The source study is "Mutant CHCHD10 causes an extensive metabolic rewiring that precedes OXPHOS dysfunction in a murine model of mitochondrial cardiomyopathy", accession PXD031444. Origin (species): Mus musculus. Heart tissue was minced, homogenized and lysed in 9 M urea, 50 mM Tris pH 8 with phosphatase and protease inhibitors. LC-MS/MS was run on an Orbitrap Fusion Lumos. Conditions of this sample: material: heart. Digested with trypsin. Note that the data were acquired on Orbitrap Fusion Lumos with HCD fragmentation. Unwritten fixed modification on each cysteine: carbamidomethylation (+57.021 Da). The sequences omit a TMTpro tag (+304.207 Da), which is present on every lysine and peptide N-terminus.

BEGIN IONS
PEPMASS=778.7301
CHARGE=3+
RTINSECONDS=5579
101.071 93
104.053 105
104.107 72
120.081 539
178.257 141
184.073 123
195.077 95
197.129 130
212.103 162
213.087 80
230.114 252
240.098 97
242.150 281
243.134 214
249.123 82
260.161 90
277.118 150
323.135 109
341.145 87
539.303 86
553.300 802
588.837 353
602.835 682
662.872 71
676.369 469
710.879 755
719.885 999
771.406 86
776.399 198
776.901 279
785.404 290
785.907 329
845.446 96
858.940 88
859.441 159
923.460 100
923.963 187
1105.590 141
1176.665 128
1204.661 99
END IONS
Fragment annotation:
y2 +QI 260.161
b8 1105.590
b8^2 553.300
b9 +V 1204.661
b9^2 602.835
b10^2 +F 676.369
b11^2 +S 719.885
b12^2 +M 785.404
b13^2 +F 858.940
b14^2 +E 923.460
y2-18 242.150
y2-17 243.134
b11-18^2 710.879
b12-18^2 776.399
a9 1176.665
int(QT-18) 212.103
int(QT) 230.114
int(FE-28) 249.123
int(FE) 277.118
imm(Q) 101.071
imm(M) 104.053
imm(F) 120.081
b12-18^2 isotope 776.901
b12^2 isotope 785.907
b13^2 isotope 859.441
b14^2 isotope 923.963
Candidate sequences:
  RIEGGSSNVFSMFEQTQI (0.90)
Theoretical neutral mass: 2333.1646 Da | Intensity explained: 83% | Backbone bonds with an ion: 8 of 17 | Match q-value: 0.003 | Order not fixed by the main ion series: R1-N8, Q15-T16, Q17-I18